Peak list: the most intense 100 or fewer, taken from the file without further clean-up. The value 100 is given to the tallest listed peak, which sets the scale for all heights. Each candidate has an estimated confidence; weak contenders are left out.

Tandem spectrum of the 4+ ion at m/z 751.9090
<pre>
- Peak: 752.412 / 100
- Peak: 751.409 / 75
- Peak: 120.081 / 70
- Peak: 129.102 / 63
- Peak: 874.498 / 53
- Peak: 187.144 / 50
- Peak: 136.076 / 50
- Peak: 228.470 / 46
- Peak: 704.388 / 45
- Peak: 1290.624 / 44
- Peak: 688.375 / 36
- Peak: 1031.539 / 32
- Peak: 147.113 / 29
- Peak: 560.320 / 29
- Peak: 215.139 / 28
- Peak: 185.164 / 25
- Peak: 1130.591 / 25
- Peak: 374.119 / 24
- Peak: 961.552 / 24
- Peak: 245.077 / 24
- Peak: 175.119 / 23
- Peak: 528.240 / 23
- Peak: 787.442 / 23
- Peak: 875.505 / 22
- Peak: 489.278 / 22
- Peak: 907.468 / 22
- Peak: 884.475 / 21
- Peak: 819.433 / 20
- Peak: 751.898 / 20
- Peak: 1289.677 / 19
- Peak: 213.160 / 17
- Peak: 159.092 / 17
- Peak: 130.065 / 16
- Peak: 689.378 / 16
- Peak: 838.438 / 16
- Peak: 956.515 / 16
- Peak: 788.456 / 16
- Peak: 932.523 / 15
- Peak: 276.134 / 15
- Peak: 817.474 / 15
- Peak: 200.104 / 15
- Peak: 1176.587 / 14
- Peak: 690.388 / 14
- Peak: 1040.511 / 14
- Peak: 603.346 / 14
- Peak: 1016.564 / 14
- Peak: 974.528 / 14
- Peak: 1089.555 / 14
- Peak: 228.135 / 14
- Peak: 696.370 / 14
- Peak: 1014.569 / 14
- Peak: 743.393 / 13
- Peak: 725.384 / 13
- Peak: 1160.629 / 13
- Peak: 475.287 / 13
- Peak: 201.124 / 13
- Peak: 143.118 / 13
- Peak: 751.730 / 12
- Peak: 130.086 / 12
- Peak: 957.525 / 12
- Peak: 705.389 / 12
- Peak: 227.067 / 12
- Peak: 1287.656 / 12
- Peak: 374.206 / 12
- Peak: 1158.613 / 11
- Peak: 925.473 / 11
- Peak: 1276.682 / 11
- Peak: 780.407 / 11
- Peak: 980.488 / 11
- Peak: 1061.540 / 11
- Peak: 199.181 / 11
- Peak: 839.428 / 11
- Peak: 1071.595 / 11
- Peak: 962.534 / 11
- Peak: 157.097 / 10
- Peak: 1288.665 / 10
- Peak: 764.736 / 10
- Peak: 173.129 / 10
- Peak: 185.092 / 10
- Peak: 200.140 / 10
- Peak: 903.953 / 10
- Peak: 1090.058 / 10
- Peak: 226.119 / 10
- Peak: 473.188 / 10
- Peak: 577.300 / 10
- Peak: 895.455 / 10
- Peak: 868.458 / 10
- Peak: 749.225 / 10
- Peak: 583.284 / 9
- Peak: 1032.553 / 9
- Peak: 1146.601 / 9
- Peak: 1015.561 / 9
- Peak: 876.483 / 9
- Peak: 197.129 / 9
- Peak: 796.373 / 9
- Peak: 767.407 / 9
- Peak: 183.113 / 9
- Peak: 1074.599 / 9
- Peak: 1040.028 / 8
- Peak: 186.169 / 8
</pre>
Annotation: 147.113 [y1], 475.287 [y4], 603.346 [y5], 704.388 [y6], 817.474 [y7], 874.498 [y8], 1074.599 [y10], 956.515 [y18²⁺], 276.134 [b2], 796.373 [b6], 980.488 [b8], 838.438 [b14²⁺], 129.102 [y1-H2O], 130.086 [y1-NH3], 583.284 [int PERAE], 696.370 [int PERAEL], 120.081 [imm F], 136.076 [imm Y], 705.389 [y6 isotope], 875.505 [y8 isotope]
Proposed peptides:
- FQQTQYLALPERAELAASLGLTQTQVK 99%
Modified residues: none; Molecular formula: C134H218N36O42; Calculated monoisotopic mass: 3003.6029 Da; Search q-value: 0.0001; Measured neutral mass: 3003.607 Da; Order not shown by the fragments: F1-Q2, Q3-Y6, L7-A8, P10-E14, L15-A17, S18-L19, T24-V26
Likely interfering peptide: TLNDELEIIEGMK (2+, m/z 752.88): 215.139 [b2], 577.300 [y5], 690.388 [y6], 1176.587 [y10], 1290.624 [y11]

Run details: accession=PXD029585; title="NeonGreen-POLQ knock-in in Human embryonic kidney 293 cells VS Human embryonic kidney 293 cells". The sample under study is from Homo sapiens. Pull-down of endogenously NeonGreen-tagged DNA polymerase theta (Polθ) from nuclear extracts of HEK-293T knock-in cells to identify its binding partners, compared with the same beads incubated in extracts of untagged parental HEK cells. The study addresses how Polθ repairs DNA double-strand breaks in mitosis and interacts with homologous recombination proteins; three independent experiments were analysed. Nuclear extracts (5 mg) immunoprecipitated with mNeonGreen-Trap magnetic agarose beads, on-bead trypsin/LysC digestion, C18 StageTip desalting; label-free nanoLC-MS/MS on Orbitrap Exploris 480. Sample details: strain: HEK-293T; material: nuclear extract; extract: mNeonGreen-Trap immunoprecipitation. Proteins were cut into peptides with trypsin. Fragmentation: HCD; instrument: Orbitrap Exploris 480.